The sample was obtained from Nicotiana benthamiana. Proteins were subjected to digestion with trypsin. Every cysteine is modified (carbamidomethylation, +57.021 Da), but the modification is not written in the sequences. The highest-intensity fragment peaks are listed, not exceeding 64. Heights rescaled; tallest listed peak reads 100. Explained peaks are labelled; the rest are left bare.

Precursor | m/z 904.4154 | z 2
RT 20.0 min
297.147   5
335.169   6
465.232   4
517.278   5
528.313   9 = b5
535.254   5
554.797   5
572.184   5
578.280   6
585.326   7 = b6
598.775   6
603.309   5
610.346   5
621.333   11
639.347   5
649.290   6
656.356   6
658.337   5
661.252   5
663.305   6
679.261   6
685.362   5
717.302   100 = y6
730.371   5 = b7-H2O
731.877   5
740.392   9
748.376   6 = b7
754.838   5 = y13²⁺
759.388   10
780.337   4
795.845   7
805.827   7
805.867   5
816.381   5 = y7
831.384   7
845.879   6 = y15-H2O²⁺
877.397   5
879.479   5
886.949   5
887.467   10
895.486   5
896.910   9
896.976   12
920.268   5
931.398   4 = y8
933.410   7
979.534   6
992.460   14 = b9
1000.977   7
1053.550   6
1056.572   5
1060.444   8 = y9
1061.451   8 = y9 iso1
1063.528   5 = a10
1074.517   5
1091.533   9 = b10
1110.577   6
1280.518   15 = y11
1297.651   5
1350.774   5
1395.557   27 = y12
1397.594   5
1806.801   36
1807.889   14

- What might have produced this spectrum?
  1. VVTIDGYEDVPDNDEK, probability 99%

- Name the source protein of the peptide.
  Actinidain (LOC104225040, A0A1U7W4Z0, Nicotiana sylvestris), residues 250 to 265 (not unique: other genes encoding it, 2).